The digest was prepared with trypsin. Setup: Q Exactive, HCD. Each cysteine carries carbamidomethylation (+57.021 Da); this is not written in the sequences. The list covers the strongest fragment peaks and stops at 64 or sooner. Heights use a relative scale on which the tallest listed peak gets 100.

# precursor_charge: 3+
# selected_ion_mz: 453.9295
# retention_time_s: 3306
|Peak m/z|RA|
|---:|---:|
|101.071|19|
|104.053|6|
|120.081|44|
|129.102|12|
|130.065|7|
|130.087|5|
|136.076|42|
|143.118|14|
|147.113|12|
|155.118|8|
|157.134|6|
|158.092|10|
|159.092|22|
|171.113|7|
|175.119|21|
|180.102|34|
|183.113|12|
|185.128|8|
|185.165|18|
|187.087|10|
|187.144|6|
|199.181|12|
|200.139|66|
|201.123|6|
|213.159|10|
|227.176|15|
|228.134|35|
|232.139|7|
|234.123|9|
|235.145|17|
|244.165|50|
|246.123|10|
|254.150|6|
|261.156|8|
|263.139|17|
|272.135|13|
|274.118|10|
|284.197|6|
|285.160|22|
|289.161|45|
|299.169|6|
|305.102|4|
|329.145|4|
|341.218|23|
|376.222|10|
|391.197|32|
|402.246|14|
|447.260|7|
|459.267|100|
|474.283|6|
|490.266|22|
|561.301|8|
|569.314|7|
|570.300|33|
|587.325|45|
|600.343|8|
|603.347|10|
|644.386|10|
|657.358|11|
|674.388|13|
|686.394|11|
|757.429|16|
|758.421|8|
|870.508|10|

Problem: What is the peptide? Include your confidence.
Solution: NLYVIAVQGIGGR (confidence 99%)

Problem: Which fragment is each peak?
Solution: 101.07: imm(Q); 136.08: imm(Y); 143.12: int. AV-CO; 157.13: int. IA-CO; 158.09: y1-NH3; 171.11: int. AV; 175.12: y1; 185.13: int. IA; 185.17: int. VI-CO; 200.14: a2; 213.16: int. VI; 228.13: b2; 232.14: y2; 235.15: int. YV-CO; 263.14: int. YV; 272.14: y3-NH3; 284.20: int. VIA; 289.16: y3; 299.17: int. AVQ; 376.22: int. LYV; 391.20: b3; 402.25: y4; 447.26: int. YVIA; 459.27: y5; 490.27: b4; 570.30: y6-NH3; 587.33: y6; 603.35: b5; 657.36: b6-NH3; 674.39: b6; 686.39: y7; 757.43: y8; 870.51: y9

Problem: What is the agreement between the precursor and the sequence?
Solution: Error -0.3 ppm vs. calculated m/z 453.9296.

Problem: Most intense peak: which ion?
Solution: The peak at m/z 459.267 is the ion y5, which here means the last 5 residues (GIGGR), charge 1+.